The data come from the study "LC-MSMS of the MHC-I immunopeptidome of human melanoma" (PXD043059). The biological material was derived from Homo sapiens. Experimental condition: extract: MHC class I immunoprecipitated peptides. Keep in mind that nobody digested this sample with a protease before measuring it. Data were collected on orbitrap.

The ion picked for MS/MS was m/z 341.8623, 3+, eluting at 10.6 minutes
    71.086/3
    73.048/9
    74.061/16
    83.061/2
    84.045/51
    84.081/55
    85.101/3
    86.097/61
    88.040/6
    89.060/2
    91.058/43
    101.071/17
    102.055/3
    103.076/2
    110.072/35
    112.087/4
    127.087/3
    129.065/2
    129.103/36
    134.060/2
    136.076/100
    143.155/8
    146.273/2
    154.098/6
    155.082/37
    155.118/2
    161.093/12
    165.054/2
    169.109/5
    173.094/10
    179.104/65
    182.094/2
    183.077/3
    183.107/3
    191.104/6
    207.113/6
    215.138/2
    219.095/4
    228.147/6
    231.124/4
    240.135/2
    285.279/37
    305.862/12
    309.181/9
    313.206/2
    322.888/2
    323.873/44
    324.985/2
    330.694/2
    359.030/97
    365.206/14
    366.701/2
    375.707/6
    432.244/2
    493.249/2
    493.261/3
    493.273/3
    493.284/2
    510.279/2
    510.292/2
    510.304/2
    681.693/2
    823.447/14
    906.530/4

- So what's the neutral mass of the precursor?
  Result 1022.565 Da; calc: (m/z − 1.00728) × 3.

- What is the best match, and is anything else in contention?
  RAHQKELAA
Match probability: 95%

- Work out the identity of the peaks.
  - imm E-H2O, 84.045
- imm K-NH3, 84.081
- imm L/I, 86.097
- imm Q, 101.071
- imm E, 102.055
- imm H, 110.072
- imm R-NH3, 112.087
- y2, 161.093
- b3 2+, 183.107
- b2, 228.147
- b3, 365.206
- b6-H2O 2+, 366.701
- b6 2+, 375.707
- b7 2+, 432.244
- b4, 493.261

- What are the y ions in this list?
  y2.

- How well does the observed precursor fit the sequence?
  From the calculated m/z, 341.8613, an error of +2.9 ppm follows.

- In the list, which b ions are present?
  b2, b3, b4, b6 and b7.

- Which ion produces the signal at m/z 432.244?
  That's b7 2+ at m/z 432.244, in other words the first 7 residues (RAHQKEL), charge 2+.